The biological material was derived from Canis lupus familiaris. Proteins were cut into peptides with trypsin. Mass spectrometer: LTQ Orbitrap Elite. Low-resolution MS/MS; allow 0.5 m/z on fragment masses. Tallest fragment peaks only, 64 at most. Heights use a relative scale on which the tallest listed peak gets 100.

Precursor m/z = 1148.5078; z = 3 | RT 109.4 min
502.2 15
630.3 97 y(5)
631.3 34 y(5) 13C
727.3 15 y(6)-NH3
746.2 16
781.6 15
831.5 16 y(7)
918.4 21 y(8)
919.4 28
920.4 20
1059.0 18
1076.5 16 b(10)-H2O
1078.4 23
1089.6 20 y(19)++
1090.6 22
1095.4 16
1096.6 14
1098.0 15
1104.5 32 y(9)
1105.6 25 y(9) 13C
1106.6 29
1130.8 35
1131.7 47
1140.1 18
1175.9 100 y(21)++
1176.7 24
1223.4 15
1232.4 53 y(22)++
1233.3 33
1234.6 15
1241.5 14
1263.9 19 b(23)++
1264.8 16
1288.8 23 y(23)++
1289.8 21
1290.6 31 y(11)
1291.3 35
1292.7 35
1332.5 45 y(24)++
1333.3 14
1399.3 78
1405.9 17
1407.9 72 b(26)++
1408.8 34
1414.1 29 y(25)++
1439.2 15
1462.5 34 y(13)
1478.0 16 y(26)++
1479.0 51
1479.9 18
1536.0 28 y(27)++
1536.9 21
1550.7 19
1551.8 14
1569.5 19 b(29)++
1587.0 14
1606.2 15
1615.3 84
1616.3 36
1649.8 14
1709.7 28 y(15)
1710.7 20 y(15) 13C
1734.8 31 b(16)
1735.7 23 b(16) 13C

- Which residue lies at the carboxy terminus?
  Lysine, symbol K.

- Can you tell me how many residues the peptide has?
  31 residues.

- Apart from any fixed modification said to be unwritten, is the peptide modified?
  Yes. Reportable: carbamidomethylation on C17 and carbamidomethylation on C30.

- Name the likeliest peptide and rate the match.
  SQGTDEYSLIGDNKLIC[Carbamidomethyl]SGDGEWSSNPPEC[Carbamidomethyl]K
Confidence: almost certain

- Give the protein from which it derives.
  Sushi domain-containing protein (A0A8C0NTR5), residues 490 to 520 (other genes whose proteins hold it: 4).